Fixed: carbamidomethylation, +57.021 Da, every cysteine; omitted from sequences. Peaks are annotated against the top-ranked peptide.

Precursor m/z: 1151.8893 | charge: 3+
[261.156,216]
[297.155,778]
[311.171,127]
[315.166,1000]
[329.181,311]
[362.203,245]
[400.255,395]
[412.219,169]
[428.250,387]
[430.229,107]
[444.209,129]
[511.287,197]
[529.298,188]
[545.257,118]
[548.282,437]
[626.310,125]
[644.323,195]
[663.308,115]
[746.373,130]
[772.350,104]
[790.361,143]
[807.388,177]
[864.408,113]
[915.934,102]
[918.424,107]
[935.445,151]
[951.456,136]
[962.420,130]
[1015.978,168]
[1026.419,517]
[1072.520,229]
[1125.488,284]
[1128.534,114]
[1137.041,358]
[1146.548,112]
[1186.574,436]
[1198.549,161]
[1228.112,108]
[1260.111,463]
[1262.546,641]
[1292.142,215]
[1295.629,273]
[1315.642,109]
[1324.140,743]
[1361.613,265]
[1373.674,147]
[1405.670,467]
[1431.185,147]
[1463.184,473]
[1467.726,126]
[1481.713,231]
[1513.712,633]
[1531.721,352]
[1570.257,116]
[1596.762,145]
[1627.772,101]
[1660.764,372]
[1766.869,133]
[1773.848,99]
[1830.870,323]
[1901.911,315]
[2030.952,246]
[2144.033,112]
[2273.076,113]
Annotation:
261.16 y2
362.20 y3
548.28 y4
663.31 y5
1026.42 y8
1125.49 y9
1262.55 y10
1361.61 y11
1531.72 y13
1660.76 y14
1773.85 y15
1830.87 y16
915.93 y16 2+
1901.91 y17
951.46 y17 2+
2030.95 y18
1015.98 y18 2+
2144.03 y19
1072.52 y19 2+
2273.08 y20
1137.04 y20 2+
1186.57 y21 2+
1260.11 y22 2+
1295.63 y23 2+
1324.14 y24 2+
1405.67 y25 2+
1463.18 y26 2+
1513.71 y27 2+
1570.26 y28 2+
315.17 b3
428.25 b4
529.30 b5
644.32 b6
807.39 b7
864.41 b8
935.45 b9
962.42 y8-CH4SO
1198.55 y10-CH4SO
1467.73 y13-CH4SO
1596.76 y14-CH4SO
1766.87 y16-CH4SO
1128.53 y20-NH3 2+
1228.11 y22-CH4SO 2+
1292.14 y24-CH4SO 2+
1373.67 y25-CH4SO 2+
1431.19 y26-CH4SO 2+
1481.71 y27-CH4SO 2+
297.16 b3-H2O
511.29 b5-H2O
626.31 b6-H2O
790.36 b7-NH3
918.42 b9-NH3
400.26 a4
311.17 TNL-H2O internal
329.18 TNL internal
430.23 TNLT internal
444.21 NLTD internal
Putative IDs:
* VTNLTDYGAFVEIEAGIEGLVHVSEM(ox)DWTNK (secure, 99%)
PTMs: oxidation on M26; Formula: C153H233N37O52S; Monoisotopic mass: 3452.6446 Da; Precursor error: +0.4 ppm; Matched intensity: 95%; Bond coverage: 24 of 30; Species: Cupriavidus necator; Neutral mass: 3452.646 Da; Order taken from the database: V1-N3, G19-L20, S24-M26, N30-K31

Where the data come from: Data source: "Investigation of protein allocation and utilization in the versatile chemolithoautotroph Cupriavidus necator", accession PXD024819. Organism of origin: Cupriavidus necator H16. Conditions of this sample: strain: H16 (DSM 428); genome: GCA_000009285.2; material: whole cells; setting: chemostat steady state; medium: minimal medium, ammonium limitation (fructose carbon source); dilution rate: 0.20 per hour. Enzyme: trypsin. Fragmentation by HCD; spectra measured on Q Exactive HF.